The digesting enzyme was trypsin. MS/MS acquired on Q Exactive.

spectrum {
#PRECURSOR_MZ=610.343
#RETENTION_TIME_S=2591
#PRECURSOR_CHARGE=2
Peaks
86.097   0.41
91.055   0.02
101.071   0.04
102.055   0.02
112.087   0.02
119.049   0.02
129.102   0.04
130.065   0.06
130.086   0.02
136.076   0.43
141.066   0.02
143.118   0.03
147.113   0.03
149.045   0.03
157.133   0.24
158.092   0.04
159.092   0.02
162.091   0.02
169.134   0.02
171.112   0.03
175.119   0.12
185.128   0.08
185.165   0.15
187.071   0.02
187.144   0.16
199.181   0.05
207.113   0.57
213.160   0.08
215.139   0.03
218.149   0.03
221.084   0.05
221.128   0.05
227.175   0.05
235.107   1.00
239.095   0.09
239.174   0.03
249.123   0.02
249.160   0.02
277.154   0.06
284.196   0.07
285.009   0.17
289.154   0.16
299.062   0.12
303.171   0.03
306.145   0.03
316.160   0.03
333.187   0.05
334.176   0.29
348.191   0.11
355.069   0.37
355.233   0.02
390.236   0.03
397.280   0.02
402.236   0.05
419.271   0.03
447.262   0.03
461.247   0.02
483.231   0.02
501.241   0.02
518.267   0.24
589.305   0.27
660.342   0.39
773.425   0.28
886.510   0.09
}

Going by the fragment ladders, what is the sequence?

A precursor at m/z 610.343 with charge 2+ means a neutral mass of 1218.671 Da.

The y series is read from the C-terminus and starts from water plus a proton (19.018):
y1 175.119: +156.101 = R
y3 333.187: +158.068 = a gap that fits A + S, or G + T (order open)
y4 461.247: +128.060 = Q
y5 518.267: +57.020 = G
y6 589.305: +71.038 = A
y7 660.342: +71.037 = A
y8 773.425: +113.083 = L/I
y9 886.510: +113.085 = L/I
Delta mass, final y ion to intact peptide (MH+): 333.17 = a gap, not read here

b ladder, starting at 1.007 for a proton, read from the N-terminus:
b2 235.107: +234.100 = a gap that fits A + Y, or F + S, or H + P (order open)
b3 334.176: +99.069 = V
b4 447.262: +113.086 = L/I

Combined: [gap 234.100]VLLAAGQ[gap 158.068]R. These steps give only the mass of each gap. Read L as L or I.

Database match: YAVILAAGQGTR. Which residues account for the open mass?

234.100: YA, 234.100 by calculation
158.068: GT, 158.069 by calculation
The peptide's calculated mass is 1218.672 Da.

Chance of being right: 0.99
Peak labels: 86.097 [imm L/I], 101.071 [imm Q], 112.087 [imm R-NH3], 136.076 [imm Y], 143.118 [int. AV-CO], 157.133 [int. LA-CO], 158.092 [y1-NH3+], 171.112 [int. AV], 175.119 [y1+], 185.128 [int. LA], 185.165 [int. VI-CO], 199.181 [int. IL-CO], 207.113 [a2+], 213.160 [int. VI], 227.175 [int. IL], 235.107 [b2+], 284.196 [int. AVI], 333.187 [y3+], 334.176 [b3+], 397.280 [int. AVIL], 447.262 [b4+], 461.247 [y4+], 501.241 [y5-NH3+], 518.267 [y5+], 589.305 [y6+], 660.342 [y7+], 773.425 [y8+], 886.510 [y9+]